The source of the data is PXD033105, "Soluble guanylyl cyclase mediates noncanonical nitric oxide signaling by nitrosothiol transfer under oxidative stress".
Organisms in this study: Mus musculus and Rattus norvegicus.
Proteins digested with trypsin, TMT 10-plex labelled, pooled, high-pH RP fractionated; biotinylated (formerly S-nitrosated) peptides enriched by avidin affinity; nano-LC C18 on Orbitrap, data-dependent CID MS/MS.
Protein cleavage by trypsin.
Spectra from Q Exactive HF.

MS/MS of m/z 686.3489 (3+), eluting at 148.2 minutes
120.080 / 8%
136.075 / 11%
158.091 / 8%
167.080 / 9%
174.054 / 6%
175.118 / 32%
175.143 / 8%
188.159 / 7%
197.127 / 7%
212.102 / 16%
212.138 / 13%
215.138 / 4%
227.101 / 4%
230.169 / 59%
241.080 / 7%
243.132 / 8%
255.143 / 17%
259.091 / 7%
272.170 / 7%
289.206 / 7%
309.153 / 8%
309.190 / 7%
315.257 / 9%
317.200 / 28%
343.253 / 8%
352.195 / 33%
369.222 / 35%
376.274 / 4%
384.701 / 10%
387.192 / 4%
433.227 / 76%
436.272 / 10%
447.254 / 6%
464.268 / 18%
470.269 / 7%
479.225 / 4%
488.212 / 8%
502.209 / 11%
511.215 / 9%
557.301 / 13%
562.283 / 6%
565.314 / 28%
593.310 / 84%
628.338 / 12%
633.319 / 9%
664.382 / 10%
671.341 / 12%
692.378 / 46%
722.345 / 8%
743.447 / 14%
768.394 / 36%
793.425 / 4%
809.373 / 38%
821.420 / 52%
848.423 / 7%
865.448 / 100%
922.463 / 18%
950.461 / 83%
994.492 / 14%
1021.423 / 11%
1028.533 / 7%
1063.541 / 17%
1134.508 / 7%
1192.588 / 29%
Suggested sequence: (tmt)-SFEVEEIEPPNSTPPR
Assignment confidence: confident
PTMs: a TMT 6/10/11-plex tag on the N-terminus | Theoretical neutral mass: 2056.0316 Da | Mass error: -3.3 ppm | Cleavages seen: 15 of 15 | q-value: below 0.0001 | Neutral mass: 2056.025 Da | Order not fixed by the main ion series: none
Matched peaks:
175.118	y1
272.170	y2
369.222	y3
470.269	y4
557.301	y5
671.341	y6
768.394	y7
384.701	y7(2+)
865.448	y8
433.227	y8(2+)
994.492	y9
317.200	b1
464.268	b2
593.310	b3
692.378	b4
821.420	b5
950.461	b6
1063.541	b7
1192.588	b8
158.091	y1-NH3
255.143	y2-NH3
352.195	y3-NH3
848.423	y8-NH3
289.206	a1
436.272	a2
565.314	a3
664.382	a4
793.425	a5
922.463	a6
212.102	int PN
215.138	int EI-CO
227.101	int EP
241.080	int EE-H2O
243.132	int EI
259.091	int EE
309.153	int PPN
120.080	F immonium
230.169	cleaved tag